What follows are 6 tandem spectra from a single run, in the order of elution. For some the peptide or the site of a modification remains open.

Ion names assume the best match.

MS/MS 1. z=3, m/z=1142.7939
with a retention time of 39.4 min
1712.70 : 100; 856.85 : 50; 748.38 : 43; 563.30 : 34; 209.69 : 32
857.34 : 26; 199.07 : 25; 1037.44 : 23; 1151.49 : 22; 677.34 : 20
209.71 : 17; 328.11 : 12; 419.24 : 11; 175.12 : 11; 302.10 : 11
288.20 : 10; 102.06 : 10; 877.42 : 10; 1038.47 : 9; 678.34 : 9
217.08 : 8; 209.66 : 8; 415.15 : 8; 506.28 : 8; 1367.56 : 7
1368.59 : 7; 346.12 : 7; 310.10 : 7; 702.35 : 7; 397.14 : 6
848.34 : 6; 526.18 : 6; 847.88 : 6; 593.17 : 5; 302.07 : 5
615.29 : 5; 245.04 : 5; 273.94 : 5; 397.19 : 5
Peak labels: nothing assigned
Suggested sequence: not identified

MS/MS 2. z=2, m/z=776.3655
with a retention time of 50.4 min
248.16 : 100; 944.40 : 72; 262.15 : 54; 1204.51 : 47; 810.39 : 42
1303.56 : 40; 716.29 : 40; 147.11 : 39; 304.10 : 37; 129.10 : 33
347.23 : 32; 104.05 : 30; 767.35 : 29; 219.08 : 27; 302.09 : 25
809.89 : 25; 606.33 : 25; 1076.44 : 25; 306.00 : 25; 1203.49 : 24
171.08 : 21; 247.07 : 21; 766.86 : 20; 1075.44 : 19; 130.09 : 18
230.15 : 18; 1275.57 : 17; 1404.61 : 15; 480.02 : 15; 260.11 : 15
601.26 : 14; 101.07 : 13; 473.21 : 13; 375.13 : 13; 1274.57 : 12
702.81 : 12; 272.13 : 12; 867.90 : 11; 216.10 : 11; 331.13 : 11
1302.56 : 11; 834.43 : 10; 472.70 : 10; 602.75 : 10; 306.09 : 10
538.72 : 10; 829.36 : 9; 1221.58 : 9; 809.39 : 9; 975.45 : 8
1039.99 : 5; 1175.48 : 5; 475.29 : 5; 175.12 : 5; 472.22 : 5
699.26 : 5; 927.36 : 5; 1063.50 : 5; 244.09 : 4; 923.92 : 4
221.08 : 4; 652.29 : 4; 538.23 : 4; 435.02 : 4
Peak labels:
mz,ion
101.07,immonium Q
104.05,immonium M
129.10,y1-H2O
130.09,y1-NH3
147.11,y1
219.08,int(DM-CO)
230.15,y2-H2O
247.07,int(DM)
248.16,y2
260.11,int(MQ)
272.13,b2
347.23,y3
375.13,int(DMQ)
472.22,b4
472.70,b8(2+)
473.21,b8(2+) isotope
475.29,y4
538.23,b9(2+)
601.26,b5
606.33,y5
699.26,b6-NH3
716.29,b6
829.36,b7
834.43,y7
927.36,b8-NH3
944.40,b8
1075.44,b9
1076.44,b9 isotope
1203.49,b10
1274.57,a11
1275.57,a11 isotope
1302.56,b11
1303.56,b11 isotope
Suggested sequence: RDAEEDLDMQVTK picked at isotope +2
Chance of being right: 0.99

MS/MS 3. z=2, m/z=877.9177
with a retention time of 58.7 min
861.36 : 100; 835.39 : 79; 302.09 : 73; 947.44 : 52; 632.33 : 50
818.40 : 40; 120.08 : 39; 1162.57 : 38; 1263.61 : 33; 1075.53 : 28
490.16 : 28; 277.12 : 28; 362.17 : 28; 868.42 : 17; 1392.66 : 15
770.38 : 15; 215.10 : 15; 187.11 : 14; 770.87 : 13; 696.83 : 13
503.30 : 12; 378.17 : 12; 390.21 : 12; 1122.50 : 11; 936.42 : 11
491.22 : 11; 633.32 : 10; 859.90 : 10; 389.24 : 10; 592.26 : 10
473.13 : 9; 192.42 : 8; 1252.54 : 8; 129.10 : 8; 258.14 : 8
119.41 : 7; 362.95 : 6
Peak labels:
mz,ion
120.08,immonium F
187.11,a2
215.10,b2
258.14,int(KE)
277.12,int(FE)
362.17,b3
378.17,int(FET)
390.21,y4
491.22,b4
503.30,y5
592.26,b5
632.33,y6
696.83,y13(2+)
770.38,y14(2+)
818.40,y8
868.42,precursor-H2O(2+)
936.42,b8
947.44,y9
1075.53,y10
1122.50,b10
1162.57,y11
1263.61,y12
1392.66,y13
Suggested sequence: DVFETSKEADEIGASR picked at isotope +1
Chance of being right: 0.99

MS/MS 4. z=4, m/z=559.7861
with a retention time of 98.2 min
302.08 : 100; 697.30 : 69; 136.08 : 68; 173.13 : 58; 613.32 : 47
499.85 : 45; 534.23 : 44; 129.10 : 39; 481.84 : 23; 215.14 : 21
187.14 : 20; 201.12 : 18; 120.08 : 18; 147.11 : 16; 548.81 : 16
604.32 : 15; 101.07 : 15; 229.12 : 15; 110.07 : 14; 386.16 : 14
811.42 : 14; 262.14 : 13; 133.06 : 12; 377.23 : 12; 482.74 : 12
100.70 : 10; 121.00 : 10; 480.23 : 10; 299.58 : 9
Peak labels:
mz,ion
110.07,immonium H
129.10,y1-H2O
136.08,immonium Y
147.11,y1
173.13,int(TV-CO)
187.14,int(LT-CO)
201.12,int(TV)
215.14,int(LT)
229.12,int(VE)
262.14,y2
534.23,b4
548.81,y10(2+)
604.32,y11-H2O(2+)
613.32,y11(2+)
697.30,b5
811.42,y7
Suggested sequence: M[+15.9949]RETYLTVEATIHELGLDK picked at isotope +1
Chance of being right: 0.90

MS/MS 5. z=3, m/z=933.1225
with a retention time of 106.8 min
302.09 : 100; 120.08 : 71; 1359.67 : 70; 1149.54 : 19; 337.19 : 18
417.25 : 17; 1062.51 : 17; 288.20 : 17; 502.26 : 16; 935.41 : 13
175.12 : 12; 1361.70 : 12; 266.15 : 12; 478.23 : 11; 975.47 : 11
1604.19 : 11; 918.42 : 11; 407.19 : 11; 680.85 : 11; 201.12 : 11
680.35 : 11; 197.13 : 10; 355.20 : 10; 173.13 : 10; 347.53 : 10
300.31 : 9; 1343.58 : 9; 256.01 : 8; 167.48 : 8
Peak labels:
mz,ion
120.08,immonium F
173.13,int(SI-CO)
175.12,y1
197.13,int(PV)
201.12,int(SI)
288.20,y2
355.20,int(PVSA)
417.25,y3
502.26,int(PVSAF)
680.35,y12(2+)
680.85,y12(2+) isotope
918.42,b8-NH3
935.41,b8
975.47,y8
1062.51,y9
1149.54,y10
1359.67,y12
Suggested sequence: LNAC[+57.0215]FESIPVSAFPLSSDSQDIEIR picked at isotope +2
Chance of being right: 0.85
Other contenders: something else [0.15]

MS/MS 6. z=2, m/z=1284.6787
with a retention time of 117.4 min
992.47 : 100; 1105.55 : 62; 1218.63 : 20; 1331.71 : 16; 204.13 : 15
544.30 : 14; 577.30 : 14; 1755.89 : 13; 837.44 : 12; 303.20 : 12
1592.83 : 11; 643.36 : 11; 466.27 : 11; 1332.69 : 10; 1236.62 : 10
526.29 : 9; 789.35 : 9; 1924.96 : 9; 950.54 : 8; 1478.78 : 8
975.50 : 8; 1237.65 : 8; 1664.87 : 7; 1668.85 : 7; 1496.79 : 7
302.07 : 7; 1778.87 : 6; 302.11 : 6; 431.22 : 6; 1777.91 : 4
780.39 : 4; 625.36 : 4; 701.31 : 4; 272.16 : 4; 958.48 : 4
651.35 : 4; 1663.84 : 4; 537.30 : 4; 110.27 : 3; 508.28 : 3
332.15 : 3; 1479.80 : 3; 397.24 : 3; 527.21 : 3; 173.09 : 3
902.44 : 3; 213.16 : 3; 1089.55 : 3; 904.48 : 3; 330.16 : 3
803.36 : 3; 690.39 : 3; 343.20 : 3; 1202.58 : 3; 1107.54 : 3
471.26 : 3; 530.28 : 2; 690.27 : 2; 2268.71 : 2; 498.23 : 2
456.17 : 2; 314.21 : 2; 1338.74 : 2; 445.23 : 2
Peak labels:
mz,ion
204.13,y2
213.16,b2
303.20,y3
314.21,b3
330.16,int(TEV)
332.15,int(TTE)
397.24,b4-H2O
456.17,int(PDEN)
466.27,y4
526.29,b5-H2O
527.21,int(PDENA)
537.30,y5
544.30,b5
625.36,b6-H2O
643.36,b6
651.35,y6
690.27,int(PDENAY)
780.39,y7
904.48,b8
958.48,b9-NH3
975.50,b9
992.47,y9
1089.55,b10
1105.55,y10
1218.63,y11
1236.62,b11
1331.71,y12
1332.69,b12-NH3
1478.78,y13
1592.83,y14
1663.84,y15
1777.91,y16
1924.96,y17
Suggested sequence: LVTTEVFNANFLILPDENAYVGK picked at isotope +1
Chance of being right: 0.99

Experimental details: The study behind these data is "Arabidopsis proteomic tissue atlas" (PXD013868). Species: Arabidopsis thaliana. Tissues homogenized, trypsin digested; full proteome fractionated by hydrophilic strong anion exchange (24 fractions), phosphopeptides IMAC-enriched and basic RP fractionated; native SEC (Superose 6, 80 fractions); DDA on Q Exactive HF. Sample details: strain: Columbia-0; genotype: wild type. The proteins had been digested by trypsin. Fragment spectra were generated by HCD and measured on Q Exactive HF.